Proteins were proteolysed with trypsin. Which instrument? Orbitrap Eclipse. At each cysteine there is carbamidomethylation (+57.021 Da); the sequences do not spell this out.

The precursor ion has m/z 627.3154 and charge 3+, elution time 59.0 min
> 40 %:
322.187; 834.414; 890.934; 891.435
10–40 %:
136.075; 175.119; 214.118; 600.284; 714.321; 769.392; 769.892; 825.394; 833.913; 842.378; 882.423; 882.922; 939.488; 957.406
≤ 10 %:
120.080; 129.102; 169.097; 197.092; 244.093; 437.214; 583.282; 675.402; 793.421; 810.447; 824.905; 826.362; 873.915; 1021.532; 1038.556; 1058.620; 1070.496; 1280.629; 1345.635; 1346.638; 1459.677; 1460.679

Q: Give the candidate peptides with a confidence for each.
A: VNETRPILDQNYDFR (99%)

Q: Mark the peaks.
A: 891.44 y14^2+ isotope | 322.19 y2 | 834.41 y13^2+ isotope | 890.93 y14^2+ | 769.89 y12^2+ isotope | 833.91 y13^2+ | 769.39 y12^2+ | 714.32 y5 | 882.92 y14-NH3^2+ isotope | 842.38 y6 | 957.41 y7 | 825.39 y13-NH3^2+ | 882.42 y14-NH3^2+ | 214.12 b2 | 175.12 y1 | 136.08 immonium Y | 810.45 b7 | 437.21 y3 | 1038.56 b9 | 197.09 b2-NH3 | 793.42 b7-NH3 | 1280.63 y10 | 1021.53 b9-NH3 | 244.09 NE internal | 1070.50 y8 | 583.28 b5-NH3 | 824.91 y13-H2O^2+ | 120.08 immonium F

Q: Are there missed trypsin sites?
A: None.